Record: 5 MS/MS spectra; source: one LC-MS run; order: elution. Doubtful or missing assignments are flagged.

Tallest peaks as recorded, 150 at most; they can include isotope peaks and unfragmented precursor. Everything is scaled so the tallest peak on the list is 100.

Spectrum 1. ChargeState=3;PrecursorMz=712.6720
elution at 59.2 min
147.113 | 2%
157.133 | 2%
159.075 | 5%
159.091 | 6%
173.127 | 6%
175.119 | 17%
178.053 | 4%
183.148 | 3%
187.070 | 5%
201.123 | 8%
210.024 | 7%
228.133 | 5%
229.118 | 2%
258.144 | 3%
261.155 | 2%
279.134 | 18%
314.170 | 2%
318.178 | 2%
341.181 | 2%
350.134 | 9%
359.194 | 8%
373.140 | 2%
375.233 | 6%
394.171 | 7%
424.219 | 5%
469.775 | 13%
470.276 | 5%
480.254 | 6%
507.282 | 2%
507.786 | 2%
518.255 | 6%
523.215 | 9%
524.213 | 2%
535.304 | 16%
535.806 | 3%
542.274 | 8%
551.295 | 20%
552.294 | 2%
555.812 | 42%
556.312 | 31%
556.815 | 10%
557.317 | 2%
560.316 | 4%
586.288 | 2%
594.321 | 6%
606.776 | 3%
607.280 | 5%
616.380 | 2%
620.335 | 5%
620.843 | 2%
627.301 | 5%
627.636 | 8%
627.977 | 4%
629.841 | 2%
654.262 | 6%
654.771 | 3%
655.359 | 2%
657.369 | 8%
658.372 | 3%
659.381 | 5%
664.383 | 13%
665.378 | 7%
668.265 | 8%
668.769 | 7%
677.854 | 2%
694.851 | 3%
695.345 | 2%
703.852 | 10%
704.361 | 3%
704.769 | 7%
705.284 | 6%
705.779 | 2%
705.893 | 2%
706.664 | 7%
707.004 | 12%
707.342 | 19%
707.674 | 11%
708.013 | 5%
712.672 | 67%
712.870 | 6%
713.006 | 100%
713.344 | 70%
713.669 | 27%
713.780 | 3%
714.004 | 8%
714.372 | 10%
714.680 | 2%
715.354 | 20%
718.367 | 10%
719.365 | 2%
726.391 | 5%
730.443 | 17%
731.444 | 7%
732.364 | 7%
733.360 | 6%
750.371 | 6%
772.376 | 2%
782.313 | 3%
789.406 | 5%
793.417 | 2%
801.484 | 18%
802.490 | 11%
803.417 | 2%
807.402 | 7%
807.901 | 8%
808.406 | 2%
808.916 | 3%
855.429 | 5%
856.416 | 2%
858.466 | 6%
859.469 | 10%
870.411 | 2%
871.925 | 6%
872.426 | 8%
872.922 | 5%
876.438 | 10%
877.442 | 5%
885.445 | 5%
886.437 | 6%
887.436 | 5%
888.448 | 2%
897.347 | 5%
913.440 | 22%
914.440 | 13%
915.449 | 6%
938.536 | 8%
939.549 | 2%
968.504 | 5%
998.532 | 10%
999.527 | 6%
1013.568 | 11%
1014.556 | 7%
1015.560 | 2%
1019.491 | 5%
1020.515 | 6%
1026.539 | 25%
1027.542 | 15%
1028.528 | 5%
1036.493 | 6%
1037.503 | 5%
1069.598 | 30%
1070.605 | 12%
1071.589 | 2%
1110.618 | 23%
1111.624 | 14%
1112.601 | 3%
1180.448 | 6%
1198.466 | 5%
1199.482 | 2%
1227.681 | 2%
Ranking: {"(fo)-IDHEMQDETAHASLLIER": "75%", "another sequence or form": "25%"}
Precursor neutral mass: 2134.994 Da
Assigned peaks: 175.12: y1; 229.12: a2; 394.17: b3; 469.78: y8²⁺; 470.28: y8²⁺ isotope; 523.22: b4; 555.81: y10²⁺; 556.31: y10²⁺ isotope; 556.82: y10²⁺ 2nd isotope; 557.32: y10²⁺ 3rd isotope; 620.34: y11²⁺; 620.84: y11²⁺ isotope; 627.30: y16³⁺; 627.64: y16³⁺ isotope; 627.98: y16³⁺ 2nd isotope; 654.26: b5; 668.27: b11²⁺; 668.77: b11²⁺ isotope; 677.85: y12²⁺; 706.66: precursor-H2O³⁺; 707.00: precursor-NH3³⁺; 707.34: precursor-NH3³⁺ isotope; 707.67: precursor-NH3³⁺ 2nd isotope; 708.01: precursor-NH3³⁺ 3rd isotope; 712.67: precursor³⁺; 713.01: precursor³⁺ isotope; 713.34: precursor³⁺ 2nd isotope; 730.44: y6; 731.44: y6 isotope; 782.31: b6; 801.48: y7; 802.49: y7 isotope; 807.40: y14²⁺; 807.90: y14²⁺ isotope; 808.41: y14²⁺ 2nd isotope; 871.93: y15²⁺; 872.43: y15²⁺ isotope; 872.92: y15²⁺ 2nd isotope; 897.35: b7; 938.54: y8; 1110.62: y10; 1111.62: y10 isotope; 1180.45: b10-H2O; 1198.47: b10

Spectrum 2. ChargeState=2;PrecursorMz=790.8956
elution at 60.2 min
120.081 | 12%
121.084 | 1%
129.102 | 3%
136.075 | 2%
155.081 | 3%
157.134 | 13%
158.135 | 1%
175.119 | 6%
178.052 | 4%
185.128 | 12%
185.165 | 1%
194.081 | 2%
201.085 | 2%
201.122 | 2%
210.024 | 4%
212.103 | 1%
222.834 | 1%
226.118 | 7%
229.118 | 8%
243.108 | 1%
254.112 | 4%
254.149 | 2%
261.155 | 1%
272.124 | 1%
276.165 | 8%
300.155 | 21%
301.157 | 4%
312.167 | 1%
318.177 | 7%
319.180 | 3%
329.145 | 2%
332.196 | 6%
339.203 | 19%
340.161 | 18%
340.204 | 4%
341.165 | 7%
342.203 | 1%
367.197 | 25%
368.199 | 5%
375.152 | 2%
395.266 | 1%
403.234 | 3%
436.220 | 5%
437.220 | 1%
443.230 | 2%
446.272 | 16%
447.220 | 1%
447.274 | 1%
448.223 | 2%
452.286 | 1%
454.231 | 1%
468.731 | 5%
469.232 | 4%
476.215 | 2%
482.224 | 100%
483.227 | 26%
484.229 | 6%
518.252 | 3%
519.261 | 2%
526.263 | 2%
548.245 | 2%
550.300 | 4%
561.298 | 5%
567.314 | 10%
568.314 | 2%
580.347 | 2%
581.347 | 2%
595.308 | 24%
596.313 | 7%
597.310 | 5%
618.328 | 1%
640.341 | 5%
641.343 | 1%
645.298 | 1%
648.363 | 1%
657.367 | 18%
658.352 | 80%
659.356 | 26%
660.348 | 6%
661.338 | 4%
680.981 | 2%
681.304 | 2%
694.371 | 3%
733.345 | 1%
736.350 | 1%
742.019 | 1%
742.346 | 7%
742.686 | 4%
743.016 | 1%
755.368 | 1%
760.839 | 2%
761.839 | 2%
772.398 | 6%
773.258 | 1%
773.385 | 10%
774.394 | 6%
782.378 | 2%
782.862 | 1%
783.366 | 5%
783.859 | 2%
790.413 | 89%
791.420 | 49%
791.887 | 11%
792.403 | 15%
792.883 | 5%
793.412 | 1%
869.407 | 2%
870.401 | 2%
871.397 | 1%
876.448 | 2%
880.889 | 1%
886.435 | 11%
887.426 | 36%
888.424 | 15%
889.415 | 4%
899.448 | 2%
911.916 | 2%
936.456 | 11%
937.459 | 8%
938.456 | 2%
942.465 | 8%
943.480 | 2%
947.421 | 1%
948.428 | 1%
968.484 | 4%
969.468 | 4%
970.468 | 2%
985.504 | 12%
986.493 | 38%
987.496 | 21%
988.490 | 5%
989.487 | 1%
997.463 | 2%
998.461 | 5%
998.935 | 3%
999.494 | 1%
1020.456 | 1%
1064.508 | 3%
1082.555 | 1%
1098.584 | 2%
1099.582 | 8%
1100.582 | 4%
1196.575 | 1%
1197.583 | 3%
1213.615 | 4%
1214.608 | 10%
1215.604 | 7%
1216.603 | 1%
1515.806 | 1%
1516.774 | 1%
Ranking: no peptide assigned
Precursor neutral mass: 1579.777 Da

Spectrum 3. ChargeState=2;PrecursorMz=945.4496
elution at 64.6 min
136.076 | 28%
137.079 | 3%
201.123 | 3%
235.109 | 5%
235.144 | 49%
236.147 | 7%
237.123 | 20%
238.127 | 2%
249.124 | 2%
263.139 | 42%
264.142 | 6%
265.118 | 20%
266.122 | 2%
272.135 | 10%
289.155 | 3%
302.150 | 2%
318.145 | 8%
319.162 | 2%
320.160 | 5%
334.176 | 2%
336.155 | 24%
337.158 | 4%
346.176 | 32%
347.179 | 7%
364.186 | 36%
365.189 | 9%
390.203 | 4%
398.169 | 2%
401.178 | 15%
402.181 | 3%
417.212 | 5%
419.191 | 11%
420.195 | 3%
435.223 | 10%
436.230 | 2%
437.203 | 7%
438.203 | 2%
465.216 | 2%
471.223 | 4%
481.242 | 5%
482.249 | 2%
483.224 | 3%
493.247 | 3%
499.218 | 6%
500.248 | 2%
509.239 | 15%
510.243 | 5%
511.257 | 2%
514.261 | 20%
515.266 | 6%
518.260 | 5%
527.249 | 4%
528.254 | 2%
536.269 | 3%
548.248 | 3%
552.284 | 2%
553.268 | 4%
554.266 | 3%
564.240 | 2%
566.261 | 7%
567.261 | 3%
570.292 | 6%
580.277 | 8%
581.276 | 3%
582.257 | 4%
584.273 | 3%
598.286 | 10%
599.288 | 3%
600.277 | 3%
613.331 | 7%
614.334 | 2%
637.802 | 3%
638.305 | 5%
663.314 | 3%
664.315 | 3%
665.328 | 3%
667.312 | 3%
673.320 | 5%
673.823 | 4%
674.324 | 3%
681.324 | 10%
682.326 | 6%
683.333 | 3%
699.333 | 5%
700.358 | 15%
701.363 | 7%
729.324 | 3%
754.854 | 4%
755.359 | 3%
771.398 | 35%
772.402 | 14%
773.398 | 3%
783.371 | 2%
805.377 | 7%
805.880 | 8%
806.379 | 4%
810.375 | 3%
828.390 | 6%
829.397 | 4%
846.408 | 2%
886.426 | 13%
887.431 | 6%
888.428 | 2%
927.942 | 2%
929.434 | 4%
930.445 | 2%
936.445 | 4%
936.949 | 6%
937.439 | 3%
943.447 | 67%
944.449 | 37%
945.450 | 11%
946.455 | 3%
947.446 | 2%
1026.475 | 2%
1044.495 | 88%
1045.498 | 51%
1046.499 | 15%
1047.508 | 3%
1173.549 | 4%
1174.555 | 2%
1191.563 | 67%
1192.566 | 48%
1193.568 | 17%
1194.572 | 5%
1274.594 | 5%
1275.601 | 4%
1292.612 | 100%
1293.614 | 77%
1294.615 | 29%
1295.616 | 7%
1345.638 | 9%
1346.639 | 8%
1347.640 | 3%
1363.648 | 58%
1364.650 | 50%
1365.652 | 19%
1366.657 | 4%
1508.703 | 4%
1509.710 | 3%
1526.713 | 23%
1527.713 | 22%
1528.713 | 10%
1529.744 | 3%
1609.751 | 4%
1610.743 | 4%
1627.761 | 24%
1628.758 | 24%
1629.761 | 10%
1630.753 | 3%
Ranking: {"YVTYATFTGDASVLED(-h2o)R": "85%", "another sequence or form": "15%"}
Explained intensity: 92%; Source protein: C-phycocyanin beta subunit (cpcB, Q54714); Organism: Synechocystis sp.; Precursor neutral mass: 1888.885 Da; Residues the ladder does not order: Y1-V2, D16-R17
Assigned peaks: 136.08: imm Y; 137.08: imm Y isotope; 201.12: internal-VT; 235.11: internal-YA; 235.14: a2; 236.15: a2 isotope; 237.12: internal-TY-CO; 238.13: internal-TY-CO isotope; 249.12: internal-TF; 263.14: b2; 264.14: b2 isotope; 265.12: internal-TY; 266.12: internal-TY isotope; 272.14: y2; 302.15: internal-ATF-H2O; 318.15: internal-TYA-H2O; 320.16: internal-ATF; 336.16: internal-TYA; 337.16: internal-TYA isotope; 346.18: b3-H2O; 347.18: b3-H2O isotope; 364.19: b3; 365.19: b3 isotope; 401.18: y3; 402.18: y3 isotope; 435.22: internal-VTYA; 436.23: internal-VTYA isotope; 437.20: internal-TYAT; 438.20: internal-TYAT isotope; 483.22: internal-YATF; 509.24: b4-H2O; 510.24: b4-H2O isotope; 514.26: y4; 515.27: y4 isotope; 527.25: b4; 528.25: b4 isotope; 570.29: a5; 580.28: b5-H2O; 581.28: b5-H2O isotope; 598.29: b5; 599.29: b5 isotope; 613.33: y5; 614.33: y5 isotope; 637.80: y12-H2O²⁺; 638.31: y12-H2O²⁺ isotope; 673.32: y13-H2O²⁺; 673.82: y13-H2O²⁺ isotope; 674.32: y13-H2O²⁺ 2nd isotope; 681.32: b6-H2O; 682.33: b6-H2O isotope; 683.33: b6-H2O 2nd isotope; 699.33: b6; 700.36: y6; 701.36: y6 isotope; 754.85: y14-H2O²⁺; 755.36: y14-H2O²⁺ isotope; 771.40: y7; 772.40: y7 isotope; 805.38: y15-H2O²⁺; 805.88: y15-H2O²⁺ isotope; 806.38: y15-H2O²⁺ 2nd isotope; 828.39: b7-H2O; 829.40: b7-H2O isotope; 846.41: b7; 886.43: y8; 887.43: y8 isotope; 888.43: y8 2nd isotope; 929.43: b8-H2O; 930.45: b8-H2O isotope; 936.45: precursor-H2O²⁺; 936.95: precursor-H2O²⁺ isotope; 943.45: y9; 944.45: y9 isotope; 945.45: precursor²⁺; 947.45: b8; 1026.48: y10-H2O; 1044.50: y10; 1045.50: y10 isotope; 1046.50: y10 2nd isotope; 1047.51: y10 3rd isotope; 1173.55: y11-H2O; 1174.56: y11-H2O isotope; 1191.56: y11; 1192.57: y11 isotope; 1193.57: y11 2nd isotope; 1194.57: y11 3rd isotope; 1274.59: y12-H2O; 1275.60: y12-H2O isotope; 1292.61: y12; 1293.61: y12 isotope; 1294.62: y12 2nd isotope; 1295.62: y12 3rd isotope; 1345.64: y13-H2O; 1346.64: y13-H2O isotope; 1347.64: y13-H2O 2nd isotope; 1363.65: y13; 1364.65: y13 isotope; 1365.65: y13 2nd isotope; 1366.66: y13 3rd isotope; 1508.70: y14-H2O; 1509.71: y14-H2O isotope; 1526.71: y14; 1527.71: y14 isotope; 1528.71: y14 2nd isotope; 1609.75: y15-H2O; 1610.74: y15-H2O isotope; 1627.76: y15; 1628.76: y15 isotope; 1629.76: y15 2nd isotope; 1630.75: y15 3rd isotope

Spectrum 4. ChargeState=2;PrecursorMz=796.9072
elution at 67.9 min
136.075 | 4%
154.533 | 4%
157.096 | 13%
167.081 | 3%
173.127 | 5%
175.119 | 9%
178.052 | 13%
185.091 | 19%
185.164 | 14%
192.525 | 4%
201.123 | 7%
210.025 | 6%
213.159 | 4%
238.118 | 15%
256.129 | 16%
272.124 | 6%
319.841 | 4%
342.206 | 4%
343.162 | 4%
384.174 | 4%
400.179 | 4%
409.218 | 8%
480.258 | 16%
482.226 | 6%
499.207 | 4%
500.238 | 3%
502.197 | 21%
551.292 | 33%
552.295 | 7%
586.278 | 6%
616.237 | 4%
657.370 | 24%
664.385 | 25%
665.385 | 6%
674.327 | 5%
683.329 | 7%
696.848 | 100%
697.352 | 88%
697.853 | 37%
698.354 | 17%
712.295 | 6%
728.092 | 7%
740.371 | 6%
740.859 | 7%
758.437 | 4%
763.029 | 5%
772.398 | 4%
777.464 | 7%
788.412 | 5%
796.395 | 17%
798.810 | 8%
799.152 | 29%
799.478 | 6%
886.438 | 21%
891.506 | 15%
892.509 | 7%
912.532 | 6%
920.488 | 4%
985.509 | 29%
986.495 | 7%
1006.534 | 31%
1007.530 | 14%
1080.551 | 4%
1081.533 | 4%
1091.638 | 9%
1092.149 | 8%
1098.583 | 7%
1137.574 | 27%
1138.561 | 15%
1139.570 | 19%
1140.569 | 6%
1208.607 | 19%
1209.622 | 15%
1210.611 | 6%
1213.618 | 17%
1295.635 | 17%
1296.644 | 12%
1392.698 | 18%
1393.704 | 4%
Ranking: {"LSPSAMDNLIAAAYR": "99%"}
Explained intensity: 63%; Source protein: Photosystem I-associated linker protein CpcL (cpcL, P74625); Organism: Synechocystis sp.; Precursor neutral mass: 1591.800 Da; Residues the ladder does not order: A13-Y14
Assigned peaks: 136.08: imm Y; 157.10: internal-SP-CO; 167.08: internal-SP-H2O; 173.13: a2; 175.12: y1; 185.09: internal-SP; 201.12: b2; 238.12: internal-PSA-H2O; 256.13: internal-PSA; 272.12: internal-SPS; 343.16: internal-DNL; 409.22: y3; 480.26: y4; 502.20: internal-PSAMD; 551.29: y5; 552.30: y5 isotope; 616.24: internal-PSAMDN; 664.39: y6; 665.39: y6 isotope; 696.85: y13²⁺; 697.35: y13²⁺ isotope; 697.85: y13²⁺ 2nd isotope; 698.35: y13²⁺ 3rd isotope; 740.37: y14²⁺; 777.46: y7; 788.41: precursor-NH3²⁺; 891.51: y8; 892.51: y8 isotope; 1006.53: y9; 1007.53: y9 isotope; 1137.57: y10; 1208.61: y11; 1295.64: y12; 1296.64: y12 isotope; 1392.70: y13; 1393.70: y13 isotope

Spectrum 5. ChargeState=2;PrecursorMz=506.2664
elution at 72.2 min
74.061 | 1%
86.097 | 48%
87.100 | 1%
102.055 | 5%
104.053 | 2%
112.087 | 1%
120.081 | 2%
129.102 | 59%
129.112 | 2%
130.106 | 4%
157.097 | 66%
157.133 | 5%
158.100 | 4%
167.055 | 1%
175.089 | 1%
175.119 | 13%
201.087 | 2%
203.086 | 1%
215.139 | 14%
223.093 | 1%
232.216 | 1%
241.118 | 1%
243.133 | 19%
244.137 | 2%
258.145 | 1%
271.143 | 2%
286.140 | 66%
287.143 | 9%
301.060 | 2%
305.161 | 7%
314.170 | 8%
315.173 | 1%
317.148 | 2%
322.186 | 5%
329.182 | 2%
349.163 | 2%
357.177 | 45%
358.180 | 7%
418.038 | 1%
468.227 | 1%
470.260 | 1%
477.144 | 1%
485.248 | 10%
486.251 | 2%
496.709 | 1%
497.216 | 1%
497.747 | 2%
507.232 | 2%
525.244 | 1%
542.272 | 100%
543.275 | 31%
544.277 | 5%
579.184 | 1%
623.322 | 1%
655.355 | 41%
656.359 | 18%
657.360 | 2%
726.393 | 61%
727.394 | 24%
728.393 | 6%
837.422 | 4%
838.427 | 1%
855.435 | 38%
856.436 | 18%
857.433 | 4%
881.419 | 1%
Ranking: {"(carb)-LEAIGYFR": "90%"}
Explained intensity: 91%; Source protein: Photosystem I-associated linker protein CpcL (cpcL, P74625); Organism: Synechocystis sp.; Precursor neutral mass: 1010.518 Da; Residues the ladder does not order: none
Assigned peaks: 86.10: imm L/I; 87.10: imm L/I isotope; 102.06: imm E; 112.09: imm R-NH3; 120.08: imm F; 129.10: a1; 129.11: imm R; 130.11: a1 isotope; 157.10: b1; 158.10: b1 isotope; 175.12: y1; 201.09: internal-EA; 258.15: a2; 286.14: b2; 287.14: b2 isotope; 305.16: y2-NH3; 314.17: internal-EAI; 315.17: internal-EAI isotope; 322.19: y2; 329.18: a3; 357.18: b3; 358.18: b3 isotope; 468.23: y3-NH3; 470.26: b4; 485.25: y3; 486.25: y3 isotope; 525.24: y4-NH3; 542.27: y4; 543.28: y4 isotope; 544.28: y4 2nd isotope; 655.36: y5; 656.36: y5 isotope; 657.36: y5 2nd isotope; 726.39: y6; 727.39: y6 isotope; 728.39: y6 2nd isotope; 855.44: y7; 856.44: y7 isotope; 857.43: y7 2nd isotope

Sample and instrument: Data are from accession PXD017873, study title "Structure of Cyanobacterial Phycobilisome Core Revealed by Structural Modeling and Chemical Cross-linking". The sample is from Synechocystis sp. PCC 6803 substr. GT-S. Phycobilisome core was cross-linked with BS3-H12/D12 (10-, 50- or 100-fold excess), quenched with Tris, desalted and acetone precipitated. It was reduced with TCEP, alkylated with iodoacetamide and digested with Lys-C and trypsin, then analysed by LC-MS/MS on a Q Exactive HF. Digestion enzyme: trypsin. Measurements were performed with Q Exactive HF as the instrument.